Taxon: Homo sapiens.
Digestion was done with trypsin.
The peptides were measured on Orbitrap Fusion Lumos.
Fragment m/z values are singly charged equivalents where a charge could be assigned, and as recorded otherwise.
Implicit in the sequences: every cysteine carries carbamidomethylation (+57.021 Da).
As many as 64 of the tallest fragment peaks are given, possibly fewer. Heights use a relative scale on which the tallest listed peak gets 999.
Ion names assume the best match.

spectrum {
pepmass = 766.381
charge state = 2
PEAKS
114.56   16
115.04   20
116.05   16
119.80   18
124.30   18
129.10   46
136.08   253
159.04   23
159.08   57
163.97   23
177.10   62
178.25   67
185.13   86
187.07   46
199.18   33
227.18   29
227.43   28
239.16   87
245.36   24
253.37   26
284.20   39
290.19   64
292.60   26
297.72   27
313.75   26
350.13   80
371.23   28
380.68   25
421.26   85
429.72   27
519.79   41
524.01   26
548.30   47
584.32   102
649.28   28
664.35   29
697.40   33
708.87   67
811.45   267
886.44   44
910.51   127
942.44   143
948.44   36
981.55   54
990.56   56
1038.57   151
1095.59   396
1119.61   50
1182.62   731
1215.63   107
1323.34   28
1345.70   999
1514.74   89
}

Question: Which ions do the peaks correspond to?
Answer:
185.13 → y1 +R(+10)
284.20 → y2 +V
421.26 → y3 +H
584.32 → y4 +Y
697.40 → y5 +L
811.45 → y6 +N
910.51 → y7 +V
981.55 → y8 +A
1038.57 → y9 +G
519.79 → y9++
1095.59 → y10 +G
548.30 → y10++
1182.62 → y11 +S
1345.70 → y12 +Y
708.87 → y13++ +A
187.07 → b2 +DA
350.13 → b3 +Y
948.44 → b10
664.35 → y12-H2O++
159.08 → a2
136.08 → immonium Y

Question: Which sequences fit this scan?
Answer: DAYSGGAVNLYHVR(+10) (very strong)

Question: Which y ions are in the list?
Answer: y1, y2, y3, y4, y5, y6, y7, y8, y9, y10, y11, y12 and y13.

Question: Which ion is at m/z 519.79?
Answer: m/z 519.79 represents y9++, namely the last 9 residues (GAVNLYHVR), charge 2+.